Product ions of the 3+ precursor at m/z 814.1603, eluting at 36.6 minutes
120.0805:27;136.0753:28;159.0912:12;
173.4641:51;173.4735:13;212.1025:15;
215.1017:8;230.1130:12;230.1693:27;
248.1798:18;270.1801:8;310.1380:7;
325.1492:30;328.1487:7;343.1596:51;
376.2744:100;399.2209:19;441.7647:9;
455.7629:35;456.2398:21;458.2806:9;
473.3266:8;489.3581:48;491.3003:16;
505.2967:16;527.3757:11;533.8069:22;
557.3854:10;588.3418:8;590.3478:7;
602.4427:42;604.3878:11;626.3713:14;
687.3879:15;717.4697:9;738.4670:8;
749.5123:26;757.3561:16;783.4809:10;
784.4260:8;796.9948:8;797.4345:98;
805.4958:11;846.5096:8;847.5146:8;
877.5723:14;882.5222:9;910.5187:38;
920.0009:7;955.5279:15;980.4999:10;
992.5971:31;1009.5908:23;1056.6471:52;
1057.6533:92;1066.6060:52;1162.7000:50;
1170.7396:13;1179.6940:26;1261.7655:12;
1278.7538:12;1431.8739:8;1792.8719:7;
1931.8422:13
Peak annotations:
y1 +K[+229.1629]: 376.2744
y2 +L: 489.3581
y3 +L: 602.4427
y4 +F: 749.5123
y5 +Q: 877.5723
y6 +D: 992.5971
y8 +GI: 1162.7000
y9 +V: 1261.7655
y11 +GL: 1431.8739
b2 +[+229.1629]-DL: 458.2806
b4 +PA: 626.3713
b6 +GN: 797.4345
b7 +I: 910.5187
b8 +V: 1009.5908
b9 +G: 1066.6060
b10 +L: 1179.6940
b11 +V: 1278.7538
a7: 882.5222
internal IVG: 270.1801
F immonium: 120.0805
intact tag: 230.1693
Best hit: [+229.1629]-DLPAGNIVGLVGIDQFLLK[+229.1629] - 99%
PTMs: a TMT 6/10/11-plex tag on the N-terminus and a TMT 6/10/11-plex tag on K19 | Precursor error: +3.4 ppm | Intensity explained: 47% | Termini: one end was not made by the enzyme

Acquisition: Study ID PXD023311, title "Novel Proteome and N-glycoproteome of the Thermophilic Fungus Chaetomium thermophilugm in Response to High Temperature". Organism(s): Thermochaetoides thermophila. Sample details: strain: CGMCC 3.17990; material: mycelium; medium: CCM medium; time: 3 days growth; temperature: 30, 50 and 55 °C mixed in one TMT set; fraction: 2. Cleavage enzyme: trypsin. Spectra from Q Exactive Plus, fragmentation method HCD.